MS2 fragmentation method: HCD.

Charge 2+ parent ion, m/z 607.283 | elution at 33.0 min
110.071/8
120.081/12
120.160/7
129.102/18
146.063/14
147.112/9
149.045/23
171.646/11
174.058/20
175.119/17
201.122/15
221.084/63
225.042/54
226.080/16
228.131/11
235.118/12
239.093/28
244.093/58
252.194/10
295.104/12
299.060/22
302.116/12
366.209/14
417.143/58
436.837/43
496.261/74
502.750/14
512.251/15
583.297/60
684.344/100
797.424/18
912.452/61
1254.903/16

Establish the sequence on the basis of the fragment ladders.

The precursor has m/z 607.283 and charge 2+, which gives a neutral mass of 1212.551 Da.

The y-ion series, read from the C-terminus, with a start of 19.018 (water plus a proton):
y1 175.119: +156.101 = R
y? 496.261: +321.142 = a gap (residues unknown)
y? 583.297: +87.036 = S
y? 684.344: +101.047 = T
y? 797.424: +113.080 = L/I
y? 912.452: +115.028 = D
How far from the last y ion to MH+? 301.11 = a mass that would fit D + W

The b ladder begins at 1.007 (a proton) and is read from the N-terminus:
b1 174.058: +173.051 = M with the terminal +42.01
b2 302.116: +128.058 = Q
b3 417.143: +115.027 = D

Putting the steps together: (+42.01)-MQDLTS(321.142 Da)R. This is not a full sequence. Read L as L or I.

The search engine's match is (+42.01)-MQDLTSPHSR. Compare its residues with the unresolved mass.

321.142 = PHS (calculated 321.144)
Peptide mass: 1212.556 Da (calculated).

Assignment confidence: 99%
Fragment matches: 175.119 y1 +R, 496.261 y4 +PHS, 583.297 y5 +S, 684.344 y6 +T, 797.424 y7 +L, 912.452 y8 +D, 174.058 b1 +(+42.01)-M, 302.116 b2 +Q, 417.143 b3 +D, 512.251 y9-NH3++, 146.063 a1, 235.118 PH internal, 244.093 QD internal, 110.071 imm(H)